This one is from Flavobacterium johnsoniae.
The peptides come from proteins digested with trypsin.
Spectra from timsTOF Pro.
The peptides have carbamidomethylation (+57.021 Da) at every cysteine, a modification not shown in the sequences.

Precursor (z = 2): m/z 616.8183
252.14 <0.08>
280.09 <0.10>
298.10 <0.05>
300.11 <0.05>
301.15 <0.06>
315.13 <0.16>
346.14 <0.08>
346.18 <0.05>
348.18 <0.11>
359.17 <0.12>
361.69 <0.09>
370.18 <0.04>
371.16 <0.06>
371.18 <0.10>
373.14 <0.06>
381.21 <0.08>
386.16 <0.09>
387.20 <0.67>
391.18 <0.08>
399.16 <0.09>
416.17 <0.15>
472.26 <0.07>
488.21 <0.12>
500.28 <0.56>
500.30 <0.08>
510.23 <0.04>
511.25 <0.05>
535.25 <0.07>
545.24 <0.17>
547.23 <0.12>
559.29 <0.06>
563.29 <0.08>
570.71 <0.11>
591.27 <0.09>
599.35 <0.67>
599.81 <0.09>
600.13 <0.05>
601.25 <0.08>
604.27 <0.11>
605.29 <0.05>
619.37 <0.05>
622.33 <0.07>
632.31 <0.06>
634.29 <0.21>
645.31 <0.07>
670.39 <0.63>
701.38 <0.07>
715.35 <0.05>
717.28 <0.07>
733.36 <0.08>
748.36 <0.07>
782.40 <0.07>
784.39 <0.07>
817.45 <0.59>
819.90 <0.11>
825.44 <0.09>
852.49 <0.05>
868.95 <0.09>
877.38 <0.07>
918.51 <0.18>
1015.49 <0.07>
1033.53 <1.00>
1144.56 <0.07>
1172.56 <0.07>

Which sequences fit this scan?
AQDTFAVIPDR (confident, 99%)

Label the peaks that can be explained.
b3-NH3 298.10, b3 315.13, y3-NH3 370.18, y3 387.20, b4 416.17, y4 500.28, b5-H2O 545.24, y5 599.35, b6 634.29, y6 670.39, b7-H2O 715.35, b7 733.36, y7 817.45, y8 918.51, y9 1033.53, y10-NH3 1144.56

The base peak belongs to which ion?
m/z 1033.53, ion y9, the last 9 residues (DTFAVIPDR), charge 1+.

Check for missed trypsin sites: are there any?
None were missed.

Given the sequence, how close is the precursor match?
Calculated m/z 616.8171 implies an error of +1.9 ppm.